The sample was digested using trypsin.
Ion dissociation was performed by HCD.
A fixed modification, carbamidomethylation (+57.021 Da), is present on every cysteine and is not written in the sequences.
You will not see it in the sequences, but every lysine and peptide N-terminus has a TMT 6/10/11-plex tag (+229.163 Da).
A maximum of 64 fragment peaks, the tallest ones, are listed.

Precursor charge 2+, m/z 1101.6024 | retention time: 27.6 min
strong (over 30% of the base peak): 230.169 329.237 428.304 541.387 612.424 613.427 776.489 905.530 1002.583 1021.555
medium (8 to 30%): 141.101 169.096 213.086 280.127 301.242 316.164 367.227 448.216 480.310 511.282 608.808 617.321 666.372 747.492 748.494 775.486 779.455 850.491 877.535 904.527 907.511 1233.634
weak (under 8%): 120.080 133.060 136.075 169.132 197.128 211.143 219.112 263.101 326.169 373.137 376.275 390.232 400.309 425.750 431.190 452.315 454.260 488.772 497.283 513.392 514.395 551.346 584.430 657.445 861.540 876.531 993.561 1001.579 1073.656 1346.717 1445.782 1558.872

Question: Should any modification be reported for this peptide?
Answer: No reportable modification.

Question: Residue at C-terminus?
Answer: It is asparagine (N).

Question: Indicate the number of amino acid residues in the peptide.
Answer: Residues: 19.

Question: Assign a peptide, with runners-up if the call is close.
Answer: HIADLAGNPDLVLPVPAFN
Certainty: 99%
Other possibilities: none in contention

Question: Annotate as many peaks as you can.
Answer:
133.060: y1
280.127: y2
448.216: y4
367.227: b1
480.310: b2
551.346: b3
666.372: b4
779.455: b5
850.491: b6
907.511: b7
1021.555: b8
1233.634: b10
617.321: b10²⁺
1346.717: b11
1445.782: b12
1558.872: b13
263.101: y2-NH3
431.190: y4-NH3
608.808: b10-NH3²⁺
452.315: a2
993.561: a8
316.164: int. PAF
326.169: int. PDL
120.080: immonium F
230.169: cleaved tag